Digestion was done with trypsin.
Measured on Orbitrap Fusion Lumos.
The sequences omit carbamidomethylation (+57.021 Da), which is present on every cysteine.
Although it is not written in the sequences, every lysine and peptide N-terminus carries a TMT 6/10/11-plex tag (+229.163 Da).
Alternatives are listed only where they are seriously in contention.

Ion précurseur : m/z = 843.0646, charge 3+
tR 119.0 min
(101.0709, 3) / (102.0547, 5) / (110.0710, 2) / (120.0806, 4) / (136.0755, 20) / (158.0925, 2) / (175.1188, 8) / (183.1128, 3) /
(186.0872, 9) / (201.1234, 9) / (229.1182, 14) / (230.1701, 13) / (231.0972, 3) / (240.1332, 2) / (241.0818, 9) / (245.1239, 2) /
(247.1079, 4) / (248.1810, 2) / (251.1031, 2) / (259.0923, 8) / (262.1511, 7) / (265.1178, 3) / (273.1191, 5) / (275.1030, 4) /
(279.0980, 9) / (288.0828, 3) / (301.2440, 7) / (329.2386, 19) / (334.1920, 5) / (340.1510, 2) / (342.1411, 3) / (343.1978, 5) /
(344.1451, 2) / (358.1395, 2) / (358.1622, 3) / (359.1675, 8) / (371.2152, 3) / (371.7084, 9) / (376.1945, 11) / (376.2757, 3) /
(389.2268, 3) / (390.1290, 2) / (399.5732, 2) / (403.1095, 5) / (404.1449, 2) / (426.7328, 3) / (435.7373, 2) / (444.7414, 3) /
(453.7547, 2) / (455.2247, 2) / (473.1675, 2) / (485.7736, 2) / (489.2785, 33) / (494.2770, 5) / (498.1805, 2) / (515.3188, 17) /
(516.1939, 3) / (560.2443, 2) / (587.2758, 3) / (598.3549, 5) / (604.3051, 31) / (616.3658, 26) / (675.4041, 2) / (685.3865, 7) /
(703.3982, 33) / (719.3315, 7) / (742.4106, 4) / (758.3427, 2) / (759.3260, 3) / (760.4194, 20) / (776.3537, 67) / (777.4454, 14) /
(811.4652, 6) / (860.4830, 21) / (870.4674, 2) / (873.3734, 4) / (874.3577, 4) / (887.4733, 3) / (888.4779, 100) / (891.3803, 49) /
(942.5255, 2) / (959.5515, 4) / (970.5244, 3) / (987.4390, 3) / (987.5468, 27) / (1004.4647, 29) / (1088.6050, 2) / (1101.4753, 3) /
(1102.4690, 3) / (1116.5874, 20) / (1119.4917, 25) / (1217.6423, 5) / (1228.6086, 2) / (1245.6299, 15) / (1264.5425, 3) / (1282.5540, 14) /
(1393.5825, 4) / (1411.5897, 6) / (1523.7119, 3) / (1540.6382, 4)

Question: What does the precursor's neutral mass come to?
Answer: Mass (neutral) 2526.172 Da, computed as (m/z − 1.00728) × 3.

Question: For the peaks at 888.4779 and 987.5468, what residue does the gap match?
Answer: Observed 99.0689, residue mass 99.0684, matched to valine (V).

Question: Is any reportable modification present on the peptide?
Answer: No, none.

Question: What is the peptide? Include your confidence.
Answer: VWTSGQVEEYDLDGDDINSR
Confidence in the match: very strong
Also possible: none close

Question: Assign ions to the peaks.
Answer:
175.1188,y1+
262.1511,y2+
376.1945,y3+
489.2785,y4+
604.3051,y5+
719.3315,y6+
776.3537,y7+
891.3803,y8+
1004.4647,y9+
1119.4917,y10+
560.2443,y10++
1282.5540,y11+
1411.5897,y12+
1540.6382,y13+
329.2386,b1+
515.3188,b2+
616.3658,b3+
703.3982,b4+
760.4194,b5+
888.4779,b6+
987.5468,b7+
1116.5874,b8+
1245.6299,b9+
1523.7119,b11+
158.0925,y1-NH3+
245.1239,y2-NH3+
359.1675,y3-NH3+
587.2758,y5-NH3+
758.3427,y7-H2O+
759.3260,y7-NH3+
873.3734,y8-H2O+
874.3577,y8-NH3+
987.4390,y9-NH3+
1101.4753,y10-H2O+
1102.4690,y10-NH3+
1264.5425,y11-H2O+
1393.5825,y12-H2O+
598.3549,b3-H2O+
685.3865,b4-H2O+
742.4106,b5-H2O+
870.4674,b6-H2O+
970.5244,b7-NH3+
1228.6086,b9-NH3+
301.2440,a1+
675.4041,a4+
860.4830,a6+
959.5515,a7+
1217.6423,a9+
186.0872,int GQ
201.1234,int VE-CO
229.1182,int VE
231.0972,int EE-CO
241.0818,int EE-H2O
251.1031,int YD-CO
259.0923,int EE
273.1191,int SGQ
279.0980,int YD
288.0828,int DGD
340.1510,int VEE-H2O
344.1451,int DLD
358.1622,int VEE
403.1095,int DGDD
101.0709,imm. Q
102.0547,imm. E
136.0755,imm. Y
230.1701,whole tag

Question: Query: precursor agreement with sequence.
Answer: The theoretical m/z is 843.0644, which gives an error of +0.3 ppm.

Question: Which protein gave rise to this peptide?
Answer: Aquaporin-1 (AQP1, A0ABI7XLC5), residues 269 to 288.

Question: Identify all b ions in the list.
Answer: b1, b2, b3, b4, b5, b6, b7, b8, b9 and b11.

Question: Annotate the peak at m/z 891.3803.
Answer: The peak at m/z 891.3803 is y8+: the last 8 residues (DGDDINSR), charge 1+.